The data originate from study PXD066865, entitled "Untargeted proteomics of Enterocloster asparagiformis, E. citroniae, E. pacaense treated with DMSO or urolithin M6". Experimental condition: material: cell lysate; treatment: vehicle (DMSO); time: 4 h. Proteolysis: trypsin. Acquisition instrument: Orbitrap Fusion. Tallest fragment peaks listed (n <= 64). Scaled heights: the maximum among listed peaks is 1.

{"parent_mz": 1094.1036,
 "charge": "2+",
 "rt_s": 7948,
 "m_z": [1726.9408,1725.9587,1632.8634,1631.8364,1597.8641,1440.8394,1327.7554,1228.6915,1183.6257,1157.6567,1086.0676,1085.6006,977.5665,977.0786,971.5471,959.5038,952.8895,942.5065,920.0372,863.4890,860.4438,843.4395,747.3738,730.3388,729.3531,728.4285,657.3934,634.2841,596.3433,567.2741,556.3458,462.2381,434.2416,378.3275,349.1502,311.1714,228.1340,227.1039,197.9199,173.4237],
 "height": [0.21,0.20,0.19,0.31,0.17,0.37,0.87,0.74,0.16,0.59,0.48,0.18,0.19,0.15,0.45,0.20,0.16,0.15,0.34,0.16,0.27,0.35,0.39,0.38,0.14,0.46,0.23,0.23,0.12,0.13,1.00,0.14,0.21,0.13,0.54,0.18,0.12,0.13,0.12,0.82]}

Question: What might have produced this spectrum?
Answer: {"YANIGDIIVASVKDATPGGVVK": 0.99}

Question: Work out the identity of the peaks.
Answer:
556.3458 → y6
1327.7554 → y14
1228.6915 → y13
1157.6567 → y12
349.1502 → b3
728.4285 → y8
971.5471 → y10
747.3738 → b7
730.3388 → b7-NH3
1440.8394 → y15
843.4395 → b8-NH3
920.0372 → y19++
1631.8364 → b16
860.4438 → b8
657.3934 → y7
634.2841 → b6
434.2416 → a4
1725.9587 → y18
959.5038 → b9
1085.6006 → parent-NH3++
311.1714 → int(PGGV)
863.4890 → y18++
942.5065 → b9-NH3
462.2381 → b4
729.3531 → b7-H2O
228.1340 → int(NI)

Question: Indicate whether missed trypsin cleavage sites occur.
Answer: 1: after K13.

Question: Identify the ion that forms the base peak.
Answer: At m/z 556.3458: y6, corresponding to the last 6 residues (PGGVVK), charge 1+.